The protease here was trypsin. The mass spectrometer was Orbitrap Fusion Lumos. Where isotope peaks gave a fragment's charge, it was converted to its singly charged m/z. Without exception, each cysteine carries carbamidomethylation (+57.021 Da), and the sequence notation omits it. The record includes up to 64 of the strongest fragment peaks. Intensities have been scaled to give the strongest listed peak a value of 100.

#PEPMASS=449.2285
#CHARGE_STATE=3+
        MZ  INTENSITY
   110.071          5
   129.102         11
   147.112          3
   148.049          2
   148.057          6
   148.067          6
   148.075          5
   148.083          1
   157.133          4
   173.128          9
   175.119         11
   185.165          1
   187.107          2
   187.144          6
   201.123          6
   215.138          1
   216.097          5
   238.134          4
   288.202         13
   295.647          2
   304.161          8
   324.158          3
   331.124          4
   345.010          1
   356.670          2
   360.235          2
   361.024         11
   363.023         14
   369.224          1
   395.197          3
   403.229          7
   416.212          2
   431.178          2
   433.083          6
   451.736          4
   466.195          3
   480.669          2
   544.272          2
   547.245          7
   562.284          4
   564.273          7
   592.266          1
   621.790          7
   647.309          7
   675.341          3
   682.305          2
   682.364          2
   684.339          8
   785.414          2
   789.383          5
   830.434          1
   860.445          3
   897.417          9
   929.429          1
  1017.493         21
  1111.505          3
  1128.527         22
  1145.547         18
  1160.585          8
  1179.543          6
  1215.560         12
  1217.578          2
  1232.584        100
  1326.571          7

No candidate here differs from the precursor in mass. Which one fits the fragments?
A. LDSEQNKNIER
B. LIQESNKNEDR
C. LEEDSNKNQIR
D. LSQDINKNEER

D
b and y ions matched in the spectrum: 4 for A, 2 for B, 3 for C and 11 for D.

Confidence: 99%
Assigned peaks: 173.128 a2; 175.119 y1; 201.123 b2; 216.097 internal-SQ; 304.161 y2; 331.124 internal-SQD; 395.197 y6++; 451.736 y7++; 547.245 y4; 564.273 y9-H2O++; 675.341 y5; 789.383 y6; 1017.493 y8; 1128.527 y9-NH3; 1145.547 y9; 1215.560 y10-NH3; 1232.584 y10